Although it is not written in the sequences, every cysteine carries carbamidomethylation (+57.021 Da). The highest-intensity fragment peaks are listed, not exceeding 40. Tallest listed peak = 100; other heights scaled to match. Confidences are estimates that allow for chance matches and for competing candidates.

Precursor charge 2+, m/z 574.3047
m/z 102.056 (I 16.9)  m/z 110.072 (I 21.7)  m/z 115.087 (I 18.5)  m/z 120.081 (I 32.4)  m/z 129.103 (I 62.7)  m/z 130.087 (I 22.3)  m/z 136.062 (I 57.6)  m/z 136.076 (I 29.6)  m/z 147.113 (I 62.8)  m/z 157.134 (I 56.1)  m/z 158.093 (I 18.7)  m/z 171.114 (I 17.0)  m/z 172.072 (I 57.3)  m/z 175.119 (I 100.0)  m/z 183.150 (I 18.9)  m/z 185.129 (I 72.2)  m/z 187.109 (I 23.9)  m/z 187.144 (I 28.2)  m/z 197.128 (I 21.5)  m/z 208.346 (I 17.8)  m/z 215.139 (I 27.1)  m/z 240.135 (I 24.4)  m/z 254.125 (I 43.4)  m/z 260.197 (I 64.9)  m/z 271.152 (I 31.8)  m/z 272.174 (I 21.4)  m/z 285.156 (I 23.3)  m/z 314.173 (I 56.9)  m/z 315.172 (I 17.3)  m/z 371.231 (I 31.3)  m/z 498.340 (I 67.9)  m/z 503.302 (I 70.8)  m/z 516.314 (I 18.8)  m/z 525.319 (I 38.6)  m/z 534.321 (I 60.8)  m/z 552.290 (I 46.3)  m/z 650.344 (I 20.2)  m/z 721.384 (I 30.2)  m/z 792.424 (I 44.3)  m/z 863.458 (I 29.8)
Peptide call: GNLAAATSSLSR
Confidence in the match: 99%
Runners-up: none in contention
Molecular formula: C46H82N16O18
Error: -3.9 ppm
Matched intensity: 21%
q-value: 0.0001
Protein: MFS monosaccharide transporter (hgt-1, Q7S0I5)
Position in protein: 238-249
Species: Neurospora crassa
Precursor neutral mass: 1146.595 Da
Stretches of unproven order: G1-N2, T7-S11
Annotation:
y1-17: 158.093
b2: 172.072
y1: 175.119
b3: 285.156
y6: 650.344
y7: 721.384
y8: 792.424
y9: 863.458

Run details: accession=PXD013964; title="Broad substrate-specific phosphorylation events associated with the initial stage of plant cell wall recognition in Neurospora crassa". The sample originates from Neurospora crassa. Digestion enzyme: trypsin. Measured on Q Exactive.